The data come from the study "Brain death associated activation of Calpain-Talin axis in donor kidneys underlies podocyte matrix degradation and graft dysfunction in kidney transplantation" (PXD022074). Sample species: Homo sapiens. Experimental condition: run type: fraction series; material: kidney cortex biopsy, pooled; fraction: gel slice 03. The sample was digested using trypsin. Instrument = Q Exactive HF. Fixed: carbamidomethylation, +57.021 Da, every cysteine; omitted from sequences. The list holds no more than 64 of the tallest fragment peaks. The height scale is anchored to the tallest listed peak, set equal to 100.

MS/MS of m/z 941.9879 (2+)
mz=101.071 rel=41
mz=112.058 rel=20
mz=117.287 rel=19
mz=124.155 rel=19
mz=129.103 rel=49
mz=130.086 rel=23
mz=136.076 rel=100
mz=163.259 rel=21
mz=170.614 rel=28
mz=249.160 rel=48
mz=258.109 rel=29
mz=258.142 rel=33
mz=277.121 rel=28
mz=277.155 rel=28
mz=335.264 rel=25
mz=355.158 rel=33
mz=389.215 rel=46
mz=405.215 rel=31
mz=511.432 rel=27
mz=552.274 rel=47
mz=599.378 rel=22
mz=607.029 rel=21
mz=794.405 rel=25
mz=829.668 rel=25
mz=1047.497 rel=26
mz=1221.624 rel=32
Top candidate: LYQEKDALQEIYNQK
Conf.: 90%
Other candidates: none found
Elemental formula: C84H131N21O28
Cleavages seen: 6 of 14
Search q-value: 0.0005
Organism: Homo sapiens
Measured neutral mass: 1881.961 Da
Order taken from the database: L1-Y2, E4-K5, D6-Q9, E10-I11, N13-K15
Fragment assignments: {"389.215": "y3", "552.274": "y4", "794.405": "y6", "1221.624": "y10", "277.155": "b2", "405.215": "b3", "129.103": "y1-18", "130.086": "y1-17", "258.142": "y2-17", "249.160": "a2", "258.109": "QE internal", "101.071": "imm. Q", "136.076": "imm. Y"}